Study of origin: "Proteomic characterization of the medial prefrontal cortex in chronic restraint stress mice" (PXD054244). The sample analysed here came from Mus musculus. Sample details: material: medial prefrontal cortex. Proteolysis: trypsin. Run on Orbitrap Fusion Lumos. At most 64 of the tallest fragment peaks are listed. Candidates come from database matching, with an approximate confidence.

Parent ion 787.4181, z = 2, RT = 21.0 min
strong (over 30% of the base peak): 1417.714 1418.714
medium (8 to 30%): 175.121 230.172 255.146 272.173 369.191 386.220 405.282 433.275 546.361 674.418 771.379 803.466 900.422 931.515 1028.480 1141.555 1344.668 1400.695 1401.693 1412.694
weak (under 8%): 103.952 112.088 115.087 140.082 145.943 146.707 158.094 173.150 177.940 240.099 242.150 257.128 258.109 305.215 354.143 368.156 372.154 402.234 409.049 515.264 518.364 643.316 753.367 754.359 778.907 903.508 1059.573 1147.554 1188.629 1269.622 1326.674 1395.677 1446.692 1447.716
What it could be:
#1 (+304.21)-QLQEQQENPR, very strong, 99%
Formula: C59[13C]7H109N19[15N]2O23
Theoretical neutral mass: 1572.8181 Da
Share of listed intensity explained: 50%
Bonds covered: 9 of 9
Species: Mus musculus
Observed mass: 1572.822 Da
Ion assignments: 175.12 -> y1, 272.17 -> y2, 386.22 -> y3, 515.26 -> y4, 643.32 -> y5, 771.38 -> y6, 900.42 -> y7, 1028.48 -> y8, 1141.56 -> y9, 433.28 -> b1, 546.36 -> b2, 674.42 -> b3, 803.47 -> b4, 931.52 -> b5, 1059.57 -> b6, 1188.63 -> b7, 158.09 -> y1-NH3, 255.15 -> y2-NH3, 369.19 -> y3-NH3, 753.37 -> y6-H2O, 754.36 -> y6-NH3, 405.28 -> a1, 518.36 -> a2, 778.91 -> precursor-NH3²⁺, 240.10 -> int. QE-H2O, 242.15 -> int. LQ, 257.13 -> int. QQ, 258.11 -> int. QE, 354.14 -> int. QEN-H2O, 372.15 -> int. QEN, 112.09 -> immonium R-NH3, 305.22 -> whole tag